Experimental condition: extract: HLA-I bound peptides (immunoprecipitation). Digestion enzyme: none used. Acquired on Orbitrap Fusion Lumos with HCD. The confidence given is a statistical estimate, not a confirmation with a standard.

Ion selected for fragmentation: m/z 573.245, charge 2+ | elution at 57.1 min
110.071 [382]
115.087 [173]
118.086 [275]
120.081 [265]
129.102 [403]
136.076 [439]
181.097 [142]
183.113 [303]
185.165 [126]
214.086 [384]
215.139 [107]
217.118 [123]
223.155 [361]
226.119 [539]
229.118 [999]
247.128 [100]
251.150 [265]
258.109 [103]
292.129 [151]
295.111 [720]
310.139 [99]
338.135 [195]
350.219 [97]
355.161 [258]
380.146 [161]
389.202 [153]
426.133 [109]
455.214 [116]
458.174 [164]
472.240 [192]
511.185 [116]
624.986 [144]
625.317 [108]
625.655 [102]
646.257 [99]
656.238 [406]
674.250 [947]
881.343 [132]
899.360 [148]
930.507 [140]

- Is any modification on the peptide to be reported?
  Yes, the peptide is modified: oxidation on M2.

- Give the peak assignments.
  118.086 y1 +V; 247.128 y2 +E; 472.240 y4 +PQ; 295.111 b2 +FM(ox); 458.174 b3 +Y; 674.250 b5 +DT; 899.360 b7 +PQ; 229.118 y2-18; 455.214 y4-17; 656.238 b5-18; 881.343 b7-18; 646.257 a5; 226.119 internal PQ; 258.109 internal QE; 355.161 internal PQE; 380.146 internal YDT; 426.133 internal M(ox)YD; 120.081 imm F; 136.076 imm Y

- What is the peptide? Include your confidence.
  {"FM(ox)YDTPQEV": "very high"}